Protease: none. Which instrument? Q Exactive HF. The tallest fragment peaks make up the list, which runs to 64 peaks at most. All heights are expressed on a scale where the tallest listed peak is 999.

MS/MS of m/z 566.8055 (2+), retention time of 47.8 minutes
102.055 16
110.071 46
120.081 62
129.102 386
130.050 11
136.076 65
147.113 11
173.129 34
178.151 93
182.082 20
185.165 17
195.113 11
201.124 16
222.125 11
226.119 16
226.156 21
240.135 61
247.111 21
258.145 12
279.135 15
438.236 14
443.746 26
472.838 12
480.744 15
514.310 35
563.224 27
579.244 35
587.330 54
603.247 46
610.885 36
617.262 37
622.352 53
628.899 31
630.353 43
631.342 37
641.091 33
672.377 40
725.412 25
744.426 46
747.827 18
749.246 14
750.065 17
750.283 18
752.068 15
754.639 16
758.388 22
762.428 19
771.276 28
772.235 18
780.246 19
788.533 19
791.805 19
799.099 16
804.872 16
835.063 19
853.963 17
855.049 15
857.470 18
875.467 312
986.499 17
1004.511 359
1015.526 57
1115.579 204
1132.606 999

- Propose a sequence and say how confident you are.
  KEMIRLDEV 99%

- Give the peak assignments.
  631.342 -> y(5), 744.426 -> y(6), 875.467 -> y(7), 438.236 -> y(7) 2+, 1004.511 -> y(8), 258.145 -> b(2), 443.746 -> b(7) 2+, 1015.526 -> b(8), 986.499 -> y(8)-H2O, 240.135 -> b(2)-H2O, 1132.606 -> prec, 102.055 -> immonium E

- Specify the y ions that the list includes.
  y5, y6, y7 and y8.

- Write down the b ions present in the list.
  b2, b7 and b8.

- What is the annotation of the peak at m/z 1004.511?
  m/z 1004.511 represents y(8), namely the last 8 residues (EMIRLDEV), charge 1+.